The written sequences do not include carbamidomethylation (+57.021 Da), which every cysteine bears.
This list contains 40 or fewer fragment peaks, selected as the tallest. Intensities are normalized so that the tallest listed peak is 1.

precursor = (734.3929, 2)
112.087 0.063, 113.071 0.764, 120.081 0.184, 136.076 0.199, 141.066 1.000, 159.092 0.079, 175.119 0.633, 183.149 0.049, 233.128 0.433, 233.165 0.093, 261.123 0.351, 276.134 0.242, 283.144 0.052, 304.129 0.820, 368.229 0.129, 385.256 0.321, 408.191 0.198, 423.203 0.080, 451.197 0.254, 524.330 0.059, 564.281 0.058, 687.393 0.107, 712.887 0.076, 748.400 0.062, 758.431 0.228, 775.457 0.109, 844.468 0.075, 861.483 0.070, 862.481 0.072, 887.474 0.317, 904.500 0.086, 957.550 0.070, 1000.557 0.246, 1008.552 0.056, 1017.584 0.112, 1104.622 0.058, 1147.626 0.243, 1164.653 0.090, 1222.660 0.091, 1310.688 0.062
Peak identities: 112.087 -> imm. R-NH3; 113.071 -> a1; 120.081 -> imm. F; 136.076 -> imm. Y; 141.066 -> b1; 175.119 -> y1; 276.134 -> a2; 304.129 -> b2; 368.229 -> y3-NH3; 385.256 -> y3; 423.203 -> a3; 451.197 -> b3; 524.330 -> y4-NH3; 564.281 -> b4; 687.393 -> y5-NH3; 758.431 -> y6-NH3; 775.457 -> y6; 887.474 -> y7-NH3; 904.500 -> y7; 1000.557 -> y8-NH3; 1017.584 -> y8; 1147.626 -> y9-NH3; 1164.653 -> y9; 1310.688 -> y10-NH3
Assignment: (+43.01)-PYFLEAYRPIR
Chance of being right: 99%
Mods: carbamylation on the N-terminus | Calculated monoisotopic mass: 1466.7670 Da | Explained intensity: 77% | Cleavages seen: 7 of 10 | Organism: Homo sapiens | Observed mass: 1466.771 Da | Order not shown by the fragments: A6-R8, P9-I10

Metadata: Sampled organism(s): Homo sapiens. Recorded for this sample: clinical group: histologically normal; time: adult; material: platelets; extract: basic reversed-phase peptide fractionation; method: basic reversed-phase fractionation, LTQ Orbitrap Velos; fraction: 03. Cleavage enzyme: trypsin. Note that fragmentation was by HCD.